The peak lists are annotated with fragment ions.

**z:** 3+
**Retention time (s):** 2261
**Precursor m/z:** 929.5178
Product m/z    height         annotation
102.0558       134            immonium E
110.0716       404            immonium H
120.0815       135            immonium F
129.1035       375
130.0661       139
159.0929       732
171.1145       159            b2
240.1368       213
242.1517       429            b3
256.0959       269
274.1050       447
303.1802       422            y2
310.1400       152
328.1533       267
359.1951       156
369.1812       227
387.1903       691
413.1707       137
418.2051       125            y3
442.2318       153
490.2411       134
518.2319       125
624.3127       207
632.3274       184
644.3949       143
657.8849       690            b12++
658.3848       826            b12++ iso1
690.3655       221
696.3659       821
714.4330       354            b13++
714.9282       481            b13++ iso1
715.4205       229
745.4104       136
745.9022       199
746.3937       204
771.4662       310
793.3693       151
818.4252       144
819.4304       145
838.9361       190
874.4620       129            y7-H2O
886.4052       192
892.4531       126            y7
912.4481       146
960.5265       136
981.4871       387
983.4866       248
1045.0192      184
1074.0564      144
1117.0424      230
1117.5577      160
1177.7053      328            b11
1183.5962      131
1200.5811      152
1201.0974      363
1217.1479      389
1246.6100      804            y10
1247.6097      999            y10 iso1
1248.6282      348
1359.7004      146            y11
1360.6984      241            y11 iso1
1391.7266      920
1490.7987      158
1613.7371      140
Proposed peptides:
1. AVAIPLDREVIHILPQEFIVDDQR | 90%
Precursor error: +6.8 ppm
Protein match: Cell division protein FtsA (ftsA, A0A4P6HZ80)
Position in protein: 114-137
Probable co-eluting peptide: EKEPETLKYWADNSIYQAMLEAR, 3+, precursor 929.13. Ions: b3 at 387.1903 | y6 at 690.3655 | y7 at 818.4252 | y8 at 981.4871

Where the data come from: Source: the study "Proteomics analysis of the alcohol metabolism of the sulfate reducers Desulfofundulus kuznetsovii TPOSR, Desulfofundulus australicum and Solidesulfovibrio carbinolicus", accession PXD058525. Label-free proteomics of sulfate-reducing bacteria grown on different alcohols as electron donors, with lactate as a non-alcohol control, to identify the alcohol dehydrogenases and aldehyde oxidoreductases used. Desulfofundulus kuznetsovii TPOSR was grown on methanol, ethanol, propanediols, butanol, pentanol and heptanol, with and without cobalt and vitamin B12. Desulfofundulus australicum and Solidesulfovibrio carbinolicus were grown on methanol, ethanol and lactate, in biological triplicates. The sample: material: cells; genotype: wild type; treatment: electron donor: ethanol; dose: 20 mM; medium: sulfate basal medium with cobalt and vitamin B12; time: mid-exponential phase. The proteins were cleaved with trypsin. Recorded with HCD fragmentation (instrument: Orbitrap Exploris 480).